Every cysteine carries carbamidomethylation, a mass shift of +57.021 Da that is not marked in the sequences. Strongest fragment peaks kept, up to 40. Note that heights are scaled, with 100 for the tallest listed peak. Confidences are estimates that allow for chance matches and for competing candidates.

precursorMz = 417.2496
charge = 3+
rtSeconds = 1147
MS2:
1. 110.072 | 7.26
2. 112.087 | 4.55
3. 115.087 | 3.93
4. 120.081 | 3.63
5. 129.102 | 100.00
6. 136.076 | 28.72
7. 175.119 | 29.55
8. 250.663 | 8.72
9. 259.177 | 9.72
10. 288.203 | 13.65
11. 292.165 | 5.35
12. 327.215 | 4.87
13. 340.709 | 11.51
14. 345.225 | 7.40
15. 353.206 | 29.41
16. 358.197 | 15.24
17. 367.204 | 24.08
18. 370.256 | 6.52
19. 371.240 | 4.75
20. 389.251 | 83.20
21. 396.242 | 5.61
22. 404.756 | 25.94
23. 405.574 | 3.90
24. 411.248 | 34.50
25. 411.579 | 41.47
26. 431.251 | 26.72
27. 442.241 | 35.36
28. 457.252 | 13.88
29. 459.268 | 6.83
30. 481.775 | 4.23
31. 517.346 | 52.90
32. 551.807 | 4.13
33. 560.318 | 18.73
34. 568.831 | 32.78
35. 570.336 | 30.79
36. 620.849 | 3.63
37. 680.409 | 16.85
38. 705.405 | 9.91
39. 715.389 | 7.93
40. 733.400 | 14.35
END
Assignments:
175.119 → y1 +R
288.203 → y2 +L
389.251 → y3 +T
517.346 → y4 +K
259.177 → y4 2+
680.409 → y5 +Y
340.709 → y5 2+
404.756 → y6 2+ +K
568.831 → y9 2+ +GRD
327.215 → b3 +LGR
442.241 → b4 +D
570.336 → b5 +K
733.400 → b6 +Y
367.204 → b6 2+
431.251 → b7 2+ +K
481.775 → b8 2+ +T
371.240 → y3-H2O
250.663 → y4-NH3 2+
396.242 → y6-NH3 2+
560.318 → y9-NH3 2+
715.389 → b6-H2O
358.197 → b6-H2O 2+
705.405 → a6
411.248 → precursor-H2O 3+
411.579 → precursor-NH3 3+
292.165 → KY internal
457.252 → GRDK internal
112.087 → immonium R-NH3
136.076 → immonium Y
Interpretation: LGRDKYKTLR, secure, 99%
Modifications: none
Formula: C55H96N18O15
Calculated mass: 1248.7303 Da
Mass error: -2.6 ppm
Bonds covered: 8 of 9
From protein: Moesin (MSN, P26038)
Protein positions: 551-560
Observed mass: 1248.727 Da
Residues whose order the peaks leave open: G2-R3

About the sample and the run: The specimen is from Homo sapiens. Sample conditions: strain: K562; material: cytoplasmic fraction; extract: total protein; method: nanoLC-MS/MS Q Exactive Plus, data-dependent; fraction: unfractionated. Protease: trypsin. The data were collected using HCD fragmentation.